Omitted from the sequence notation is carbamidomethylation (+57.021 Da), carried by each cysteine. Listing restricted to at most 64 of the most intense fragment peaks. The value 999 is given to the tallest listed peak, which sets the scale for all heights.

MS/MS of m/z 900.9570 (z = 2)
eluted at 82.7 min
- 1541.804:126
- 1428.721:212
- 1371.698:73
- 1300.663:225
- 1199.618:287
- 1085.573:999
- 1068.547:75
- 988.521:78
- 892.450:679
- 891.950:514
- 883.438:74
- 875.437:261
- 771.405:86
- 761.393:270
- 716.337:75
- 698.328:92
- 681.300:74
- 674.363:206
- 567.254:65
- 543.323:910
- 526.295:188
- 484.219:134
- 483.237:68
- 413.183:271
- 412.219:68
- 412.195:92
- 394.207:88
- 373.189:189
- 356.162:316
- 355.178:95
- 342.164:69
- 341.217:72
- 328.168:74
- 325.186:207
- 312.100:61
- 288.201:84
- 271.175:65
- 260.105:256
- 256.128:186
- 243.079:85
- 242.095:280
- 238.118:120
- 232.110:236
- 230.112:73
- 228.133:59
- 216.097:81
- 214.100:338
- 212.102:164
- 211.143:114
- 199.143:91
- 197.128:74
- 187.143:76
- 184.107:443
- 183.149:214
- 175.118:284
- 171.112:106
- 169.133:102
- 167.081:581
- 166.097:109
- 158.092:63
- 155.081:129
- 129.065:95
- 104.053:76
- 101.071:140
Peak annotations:
- 101.071: a1
- 104.053: M immonium
- 129.065: int(GA)
- 155.081: int(PG)
- 158.092: y1-17
- 171.112: int(LG)
- 175.118: y1
- 183.149: int(PL-28)
- 184.107: int(NP-28)
- 211.143: int(PL)
- 212.102: int(NP)
- 216.097: int(TN)
- 228.133: int(LN)
- 230.112: int(GAT)
- 232.110: a2
- 238.118: int(PGT-18)
- 242.095: b2-18
- 243.079: b2-17
- 256.128: int(PGT)
- 260.105: b2
- 271.175: y2-17
- 288.201: y2
- 325.186: int(NPL)
- 355.178: b3-18
- 356.162: b3-17
- 373.189: b3
- 412.219: int(PLNS)
- 413.183: b4-17
- 483.237: b5-18
- 484.219: b5-17
- 526.295: y5-17
- 543.323: y5
- 674.363: y6
- 698.328: b7-18
- 716.337: b7
- 761.393: y7
- 771.405: y15^2+
- 875.437: y8
- 891.950: p-18^2+
- 892.450: p-18^2+ 13C
- 988.521: y9
- 1068.547: y10-17
- 1085.573: y10
- 1199.618: y11
- 1300.663: y12
- 1371.698: y13
- 1428.721: y14
- 1541.804: y15
Putative peptide: QMLGATNPLNSMPGTIR
Estimated probability: 0.99
PTMs: none
Elemental formula: C75H129N23O24S2
Explained intensity: 83%
Bond coverage: 13 of 16
Order taken from the database: Q1-M2, P13-T15

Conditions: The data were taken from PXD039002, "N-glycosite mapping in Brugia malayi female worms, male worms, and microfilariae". Organism(s): Brugia malayi. Conditions of this sample: material: microfilariae; time: microfilariae; treatment: PNGase F deglycosylation in 18O water; extract: total tryptic peptides (no enrichment). Protease for the digest: trypsin. Acquisition details: instrument Q Exactive, fragmentation HCD.